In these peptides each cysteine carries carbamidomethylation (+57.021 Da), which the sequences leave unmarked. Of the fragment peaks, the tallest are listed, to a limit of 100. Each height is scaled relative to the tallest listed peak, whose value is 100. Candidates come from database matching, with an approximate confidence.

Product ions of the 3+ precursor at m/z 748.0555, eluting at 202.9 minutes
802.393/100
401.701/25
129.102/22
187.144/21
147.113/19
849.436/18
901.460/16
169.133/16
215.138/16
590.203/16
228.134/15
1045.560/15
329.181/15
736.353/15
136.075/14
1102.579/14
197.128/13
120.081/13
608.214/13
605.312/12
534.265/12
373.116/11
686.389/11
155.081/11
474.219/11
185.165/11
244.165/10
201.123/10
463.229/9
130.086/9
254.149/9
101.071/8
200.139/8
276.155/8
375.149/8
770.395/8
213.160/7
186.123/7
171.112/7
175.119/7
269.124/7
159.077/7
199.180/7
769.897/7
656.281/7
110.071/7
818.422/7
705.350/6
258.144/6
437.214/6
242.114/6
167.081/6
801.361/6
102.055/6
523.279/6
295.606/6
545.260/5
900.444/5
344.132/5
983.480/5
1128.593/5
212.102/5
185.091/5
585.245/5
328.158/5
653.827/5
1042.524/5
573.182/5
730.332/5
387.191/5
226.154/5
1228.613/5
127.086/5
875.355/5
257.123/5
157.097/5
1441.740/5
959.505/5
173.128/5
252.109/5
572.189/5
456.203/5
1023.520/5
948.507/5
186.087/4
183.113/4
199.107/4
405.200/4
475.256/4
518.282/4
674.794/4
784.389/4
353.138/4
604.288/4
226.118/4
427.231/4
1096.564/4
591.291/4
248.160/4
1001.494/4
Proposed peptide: ASTDVAGQAVTINLVPTEEQAK
Assignment confidence: confident, 99%
Other candidates: none
Modifications: none
Elemental formula: C95H160N26O36
Theoretical neutral mass: 2241.1489 Da
Intensity explained: 40%
Bonds covered: 16 of 21
Organism: Homo sapiens
Stretches of unproven order: A1-S2, T3-D4, G7-Q8, E19-A21
Annotated peaks:
* 101.071 = Imm-Q
* 102.055 = Imm-E
* 129.102 = y1-H2O
* 130.086 = y1-NH3
* 147.113 = y1
* 159.077 = b2
* 200.139 = y2-H2O
* 201.123 = y2-NH3
* 228.134 = internal-VAG
* 242.114 = b3-H2O
* 257.123 = internal-AGQ
* 329.181 = y3-NH3
* 375.149 = b4
* 401.701 = y7^2
* 456.203 = b5-H2O
* 474.219 = b5
* 475.256 = y4
* 545.260 = b6
* 604.288 = y5
* 705.350 = y6
* 730.332 = b8
* 784.389 = y7-H2O
* 801.361 = b9
* 802.393 = y7
* 900.444 = b10
* 901.460 = y8
* 983.480 = b11-H2O
* 1001.494 = b11
* 1096.564 = b12-H2O
* 1128.593 = y10
* 1228.613 = b13

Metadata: Source species: Homo sapiens. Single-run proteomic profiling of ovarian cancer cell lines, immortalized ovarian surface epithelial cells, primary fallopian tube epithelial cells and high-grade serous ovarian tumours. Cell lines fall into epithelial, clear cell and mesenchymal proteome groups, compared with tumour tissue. Sample details: material: cell line; strain: TYKNUCP. For digestion, trypsin was used. The method of fragmentation was HCD.